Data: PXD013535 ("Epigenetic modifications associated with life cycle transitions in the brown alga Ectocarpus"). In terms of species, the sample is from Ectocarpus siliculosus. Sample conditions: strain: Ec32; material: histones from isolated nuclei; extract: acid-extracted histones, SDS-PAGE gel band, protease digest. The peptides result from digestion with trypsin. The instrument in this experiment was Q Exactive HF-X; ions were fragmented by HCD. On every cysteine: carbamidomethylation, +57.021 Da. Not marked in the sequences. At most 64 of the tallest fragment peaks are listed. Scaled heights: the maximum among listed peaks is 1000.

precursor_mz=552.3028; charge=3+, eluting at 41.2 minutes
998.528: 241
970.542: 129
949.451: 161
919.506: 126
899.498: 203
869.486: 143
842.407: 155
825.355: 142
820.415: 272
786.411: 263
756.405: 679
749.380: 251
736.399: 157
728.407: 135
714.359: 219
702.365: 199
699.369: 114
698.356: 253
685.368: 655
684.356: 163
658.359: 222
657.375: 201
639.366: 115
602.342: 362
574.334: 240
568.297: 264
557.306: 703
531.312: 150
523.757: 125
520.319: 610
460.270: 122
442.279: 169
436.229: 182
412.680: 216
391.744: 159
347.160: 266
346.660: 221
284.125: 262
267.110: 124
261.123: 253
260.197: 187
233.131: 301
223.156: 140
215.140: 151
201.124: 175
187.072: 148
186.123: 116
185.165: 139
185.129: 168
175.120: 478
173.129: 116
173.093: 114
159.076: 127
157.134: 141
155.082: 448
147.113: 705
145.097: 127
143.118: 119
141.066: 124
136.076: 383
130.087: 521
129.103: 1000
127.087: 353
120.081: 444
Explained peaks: {"147.113": "y1+", "260.197": "y2+", "520.319": "y4+", "657.375": "y5+", "786.411": "y6+", "899.498": "y7+", "970.542": "y8+", "186.123": "b3++", "442.279": "b4+", "557.306": "b5+", "685.368": "b6+", "756.405": "b7+", "869.486": "b8+", "998.528": "b9+", "568.297": "b10++", "698.356": "b12++", "129.103": "y1-H2O+", "130.087": "y1-NH3+", "684.356": "y12-H2O++", "127.087": "b2-NH3++", "728.407": "a7+", "145.097": "internal TA-CO", "155.082": "internal TA-H2O", "157.134": "internal AL-CO", "159.076": "internal AD-CO", "173.093": "internal TA", "185.129": "internal AL", "187.072": "internal AD", "215.140": "internal LT", "233.131": "internal PY-CO", "261.123": "internal PY", "267.110": "internal EH", "136.076": "immonium Y"}
Match: RLTADQALEHPYLK (prob. 99%)
Modifications: none
Molecular formula: C74H119N21O22
Mass error: +1.6 ppm
Matched intensity: 62%
Bond coverage: 10 of 13
Protein: N/a (CDPK:5, D8LE50)
Protein positions: 575-588
Species: Ectocarpus siliculosus
Measured neutral mass: 1653.887 Da